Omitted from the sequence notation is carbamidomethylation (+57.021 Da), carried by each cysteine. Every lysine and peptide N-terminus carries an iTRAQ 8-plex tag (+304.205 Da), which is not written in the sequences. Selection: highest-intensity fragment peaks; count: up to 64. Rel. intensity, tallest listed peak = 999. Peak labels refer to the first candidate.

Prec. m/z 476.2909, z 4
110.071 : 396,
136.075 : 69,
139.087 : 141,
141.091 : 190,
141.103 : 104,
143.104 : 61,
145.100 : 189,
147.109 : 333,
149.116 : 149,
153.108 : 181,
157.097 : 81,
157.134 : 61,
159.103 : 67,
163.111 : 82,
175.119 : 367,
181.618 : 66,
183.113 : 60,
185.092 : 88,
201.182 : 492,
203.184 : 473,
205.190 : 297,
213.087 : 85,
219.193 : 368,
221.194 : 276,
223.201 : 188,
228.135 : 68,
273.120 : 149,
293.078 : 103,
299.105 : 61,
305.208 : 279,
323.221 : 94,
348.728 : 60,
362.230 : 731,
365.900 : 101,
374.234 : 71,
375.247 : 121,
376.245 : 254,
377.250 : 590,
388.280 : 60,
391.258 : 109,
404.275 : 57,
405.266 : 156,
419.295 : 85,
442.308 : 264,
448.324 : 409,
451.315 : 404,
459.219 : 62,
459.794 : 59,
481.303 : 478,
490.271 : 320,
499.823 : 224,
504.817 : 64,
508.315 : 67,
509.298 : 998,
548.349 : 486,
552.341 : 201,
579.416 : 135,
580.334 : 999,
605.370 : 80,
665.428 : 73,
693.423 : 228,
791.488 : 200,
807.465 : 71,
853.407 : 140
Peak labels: 305.208: whole tag, 362.230: b1, 365.900: y4+++, 442.308: y2++, 451.315: y1, 481.303: a2, 499.823: y3++, 509.298: b2, 548.349: y4++, 552.341: a3, 580.334: b3, 605.370: y5++, 665.428: a4, 693.423: b4, 807.465: b5
Possible peptides: {"GFALNPDKK": "99%"}
Explained intensity: 40%
Bonds covered: 8 of 8
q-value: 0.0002
Protein: Matrilin-2 (MATN2, A0A8C2P6P1)
Position in protein: 351-359
Taxon: Capra hircus
Observed mass: 1901.134 Da
Order not fixed by the main ion series: none

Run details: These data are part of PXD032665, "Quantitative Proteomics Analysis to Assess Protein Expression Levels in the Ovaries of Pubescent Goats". Sample origin: Capra hircus. Sample conditions: strain: Anhui white goat; material: ovary; itraq mix: prepubertal and pubertal ovaries. Proteins were digested with trypsin. Acquisition was done on Q Exactive HF.